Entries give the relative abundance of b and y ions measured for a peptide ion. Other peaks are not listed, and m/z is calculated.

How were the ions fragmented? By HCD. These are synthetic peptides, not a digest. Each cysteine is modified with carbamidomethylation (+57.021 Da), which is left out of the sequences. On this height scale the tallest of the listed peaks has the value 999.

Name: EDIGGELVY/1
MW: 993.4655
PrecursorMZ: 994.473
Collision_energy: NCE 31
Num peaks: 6
245.077 400 b2
358.161 210 b3
415.182 110 b4
472.204 350 b5
601.246 999 b6
714.330 390 b7

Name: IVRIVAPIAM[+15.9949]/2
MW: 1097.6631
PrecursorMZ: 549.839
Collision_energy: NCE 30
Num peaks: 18
166.053 789 y1
213.160 10 b2
237.090 999 y2
326.729 30 b6^2+
350.174 20 y3
369.261 40 b3
375.255 250 b7^2+
431.797 30 b8^2+
447.227 290 y4
467.316 30 b9^2+
482.345 20 b4
518.264 110 y5
581.413 160 b5
652.450 500 b6
749.503 40 b7
862.587 749 b8
886.518 30 y8
933.624 549 b9

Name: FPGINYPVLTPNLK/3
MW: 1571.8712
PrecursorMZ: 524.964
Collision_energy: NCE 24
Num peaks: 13
147.113 40 y1
245.128 60 b2
374.240 20 y3
415.234 30 b4
441.276 20 y8^2+
471.293 60 y4
529.277 210 b5
572.340 50 y5
685.424 120 y6
692.340 999 b6
784.493 30 y7
789.393 30 b7
888.461 110 b8

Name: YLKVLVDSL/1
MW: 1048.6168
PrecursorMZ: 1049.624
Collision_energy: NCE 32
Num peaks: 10
277.155 140 b2
405.250 280 b3
504.318 999 b4
546.313 50 y5
617.402 569 b5
645.382 60 y6
716.471 310 b6
773.477 150 y7
831.497 160 b7
918.529 90 b8

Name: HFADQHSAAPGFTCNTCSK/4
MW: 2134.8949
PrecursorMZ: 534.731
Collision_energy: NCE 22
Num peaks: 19
234.145 40 y2
285.135 20 b2
368.662 20 b6^2+
385.152 120 y6^2+
394.175 60 y3
435.676 380 y7^2+
456.542 220 b13^3+
471.199 140 b4
483.215 300 b9^2+
495.223 120 y4
509.210 20 y8^2+
560.252 999 b11^2+
581.583 40 b16^3+
609.266 340 y5
633.786 859 b12^2+
684.310 160 b13^2+
769.297 480 y6
870.344 200 y7
965.422 100 b9

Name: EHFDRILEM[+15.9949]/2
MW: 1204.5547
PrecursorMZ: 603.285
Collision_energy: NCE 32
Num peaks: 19
166.053 609 y1
267.109 899 b2
295.096 130 y2
343.156 40 b5^2+
399.698 80 b6^2+
408.180 50 y3
414.177 150 b3
456.240 160 b7^2+
520.762 110 b8^2+
521.264 80 y4
529.204 20 b4
538.763 440 y8^2+
677.365 90 y5
685.305 110 b5
792.392 320 y6
798.389 100 b6
911.473 230 b7
939.460 999 y7
1040.516 190 b8

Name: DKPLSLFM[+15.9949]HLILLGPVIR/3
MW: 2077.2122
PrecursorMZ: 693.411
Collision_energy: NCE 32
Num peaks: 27
175.119 180 y1
242.666 30 y4^2+
244.129 320 b2
271.176 40 y5^2+
288.203 40 y2
341.182 30 b3
454.266 50 b4
484.324 200 y4
541.346 999 y5
543.276 210 b9^2+
565.874 80 y10^2+
599.818 200 b10^2+
639.392 70 y11^2+
654.430 669 y6
656.360 100 b11^2+
712.926 110 y12^2+
767.514 879 y7
812.984 370 y14^2+
869.526 140 y15^2+
880.598 989 y8
918.052 909 y16^2+
948.486 50 b8
993.682 340 y9
1085.545 90 b9
1130.741 260 y10
1277.776 60 y11
1424.845 40 y12

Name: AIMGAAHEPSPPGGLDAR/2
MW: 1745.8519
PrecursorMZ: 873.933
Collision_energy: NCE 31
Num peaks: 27
175.119 30 y1
185.128 40 b2
246.156 280 y2
361.183 10 y3
373.190 20 b4
444.228 30 b5
515.265 50 b6
588.310 20 y6
616.805 70 y12^2+
652.324 210 b7
685.363 40 y7
687.842 20 y14^2+
716.352 40 y15^2+
781.366 310 b8
781.873 110 y16^2+
782.416 160 y8
869.448 40 y9
878.419 10 b9
965.451 40 b10
966.500 999 y10
1095.543 210 y11
1232.602 140 y12
1303.639 70 y13
1374.676 10 y14
1431.698 40 y15
1501.710 40 b16
1562.738 20 y16

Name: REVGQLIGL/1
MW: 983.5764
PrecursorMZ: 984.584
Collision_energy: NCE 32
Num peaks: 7
286.151 833 b2
385.219 433 b3
442.241 566 b4
570.299 999 b5
683.383 999 b6
796.468 799 b7
853.489 899 b8